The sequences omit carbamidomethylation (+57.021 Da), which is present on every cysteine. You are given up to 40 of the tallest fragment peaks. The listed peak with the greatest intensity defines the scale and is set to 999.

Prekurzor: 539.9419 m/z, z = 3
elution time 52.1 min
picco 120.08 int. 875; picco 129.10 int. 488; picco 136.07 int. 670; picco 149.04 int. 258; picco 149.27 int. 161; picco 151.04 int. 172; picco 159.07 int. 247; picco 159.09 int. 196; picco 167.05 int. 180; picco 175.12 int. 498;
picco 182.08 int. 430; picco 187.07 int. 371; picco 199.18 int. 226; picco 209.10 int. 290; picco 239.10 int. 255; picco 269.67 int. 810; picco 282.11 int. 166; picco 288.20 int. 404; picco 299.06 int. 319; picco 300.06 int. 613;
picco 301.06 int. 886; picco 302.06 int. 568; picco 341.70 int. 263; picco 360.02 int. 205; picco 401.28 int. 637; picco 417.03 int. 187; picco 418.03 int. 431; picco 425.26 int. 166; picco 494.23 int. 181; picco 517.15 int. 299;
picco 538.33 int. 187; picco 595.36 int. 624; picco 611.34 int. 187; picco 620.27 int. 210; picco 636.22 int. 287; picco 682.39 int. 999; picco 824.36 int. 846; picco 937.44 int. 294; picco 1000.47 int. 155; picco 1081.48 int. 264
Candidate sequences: {"AHEGVVEDVAWHLR": "99%"}
Calculated mass: 1616.8059 Da
Mass error: -1.3 ppm
Explained intensity: 21%
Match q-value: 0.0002
Species: Arabidopsis thaliana
Observed mass: 1616.804 Da
Peak identities: 159.09 (imm W); 175.12 (y1); 209.10 (b2); 288.20 (y2); 341.70 (y5++); 425.26 (y3); 494.23 (b5); 611.34 (y4); 682.39 (y5)

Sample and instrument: Derived from Arabidopsis thaliana. Digestion of the proteins employed trypsin. Recorded with HCD fragmentation (instrument: Orbitrap Exploris 480).